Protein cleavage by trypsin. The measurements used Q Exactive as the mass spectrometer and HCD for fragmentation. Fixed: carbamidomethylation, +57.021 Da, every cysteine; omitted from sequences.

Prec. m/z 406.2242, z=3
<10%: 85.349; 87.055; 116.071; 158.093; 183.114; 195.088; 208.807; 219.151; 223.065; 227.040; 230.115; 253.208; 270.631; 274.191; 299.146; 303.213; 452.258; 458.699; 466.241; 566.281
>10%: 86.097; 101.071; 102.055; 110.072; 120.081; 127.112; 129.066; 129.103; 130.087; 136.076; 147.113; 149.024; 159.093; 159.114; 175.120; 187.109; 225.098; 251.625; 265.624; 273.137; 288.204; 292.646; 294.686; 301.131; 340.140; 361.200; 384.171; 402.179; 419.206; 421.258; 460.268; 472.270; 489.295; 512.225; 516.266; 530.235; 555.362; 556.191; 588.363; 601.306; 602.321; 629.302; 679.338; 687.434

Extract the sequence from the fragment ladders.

The precursor appears at m/z 406.2242 with charge 3+; its neutral mass is 1215.651 Da.

Stepping through the y ions from the C-terminus, beginning from water plus a proton (19.018):
y1 147.113: +128.095 = K
y2 303.213: +156.100 = R
y3 489.295: +186.082 = W
y4 588.363: +99.068 = V
y5 687.434: +99.071 = V
The last y ion falls 529.22 short of MH+, which corresponds to an open gap

b series from the N-terminal end, starting value H+ (1.007):
b2 301.131: +300.124 = possibly H + Y, or N + W
b3 402.179: +101.048 = T
b4 530.235: +128.056 = Q
b5 629.302: +99.067 = V

Putting the steps together: [300.124 Da]TQVVWRK. This is not a full sequence.

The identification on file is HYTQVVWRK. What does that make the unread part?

300.124: HY, 300.122 by calculation
Calculated mass 1215.651 Da; observed 1215.651 Da.

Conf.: high, 99%
Peak labels: y1 +K at 147.113 | y2 +R at 303.213 | y3 +W at 489.295 | y4 +V at 588.363 | y4²⁺ at 294.686 | y5 +V at 687.434 | b2 +HY at 301.131 | b3 +T at 402.179 | b4 +Q at 530.235 | b4²⁺ at 265.624 | b5 +V at 629.302 | y1-H2O at 129.103 | y1-NH3 at 130.087 | y3-NH3 at 472.270 | b3-H2O at 384.171 | b4-H2O at 512.225 | a2 at 273.137 | internal TQ at 230.115 | Q immonium at 101.071 | H immonium at 110.072 | Y immonium at 136.076 | W immonium at 159.093